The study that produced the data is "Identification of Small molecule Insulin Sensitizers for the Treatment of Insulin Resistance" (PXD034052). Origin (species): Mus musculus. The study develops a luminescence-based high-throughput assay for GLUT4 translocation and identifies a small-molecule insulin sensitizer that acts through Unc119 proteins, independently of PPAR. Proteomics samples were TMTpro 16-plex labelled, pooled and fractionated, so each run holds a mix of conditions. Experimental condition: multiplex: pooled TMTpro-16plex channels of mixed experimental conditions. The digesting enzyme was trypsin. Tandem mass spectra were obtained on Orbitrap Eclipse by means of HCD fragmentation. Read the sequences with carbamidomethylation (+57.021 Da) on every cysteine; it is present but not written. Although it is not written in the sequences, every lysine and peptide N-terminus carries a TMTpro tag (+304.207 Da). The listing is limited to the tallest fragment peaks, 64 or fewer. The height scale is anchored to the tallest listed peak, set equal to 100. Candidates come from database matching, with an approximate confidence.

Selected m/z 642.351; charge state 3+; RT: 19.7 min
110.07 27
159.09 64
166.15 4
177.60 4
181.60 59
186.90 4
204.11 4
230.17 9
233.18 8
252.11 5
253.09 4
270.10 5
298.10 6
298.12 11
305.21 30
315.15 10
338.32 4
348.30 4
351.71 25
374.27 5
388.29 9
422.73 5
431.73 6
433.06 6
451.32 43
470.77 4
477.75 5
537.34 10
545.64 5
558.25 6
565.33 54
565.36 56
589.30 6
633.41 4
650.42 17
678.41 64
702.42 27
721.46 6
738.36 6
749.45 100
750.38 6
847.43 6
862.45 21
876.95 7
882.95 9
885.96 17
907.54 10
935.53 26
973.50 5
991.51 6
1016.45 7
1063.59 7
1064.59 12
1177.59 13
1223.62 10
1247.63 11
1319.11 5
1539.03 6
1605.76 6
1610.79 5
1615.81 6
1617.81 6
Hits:
  PYLAWQCHNK, 99%
Mods: only the fixed ones
Bonds covered: 8 of 9
From protein: DmX-like protein 1 (Dmxl1, Q6PNC0)
Residues: 2816-2825
Protein's organism: Mus musculus
Annotation: 110.07 -> immonium H, 159.09 -> immonium W, 252.11 -> int HN, 270.10 -> int CH-CO, 298.10 -> int CH, 305.21 -> intact tag, 315.15 -> int WQ, 351.71 -> y3 2+, 374.27 -> a1, 431.73 -> y4 2+, 451.32 -> y1, 537.34 -> a2, 565.33 -> b2, 565.36 -> y2, 650.42 -> a3, 678.41 -> b3, 702.42 -> y3, 721.46 -> a4, 749.45 -> b4, 862.45 -> y4, 907.54 -> a5, 935.53 -> b5, 1063.59 -> b6, 1223.62 -> b7, 1247.63 -> y7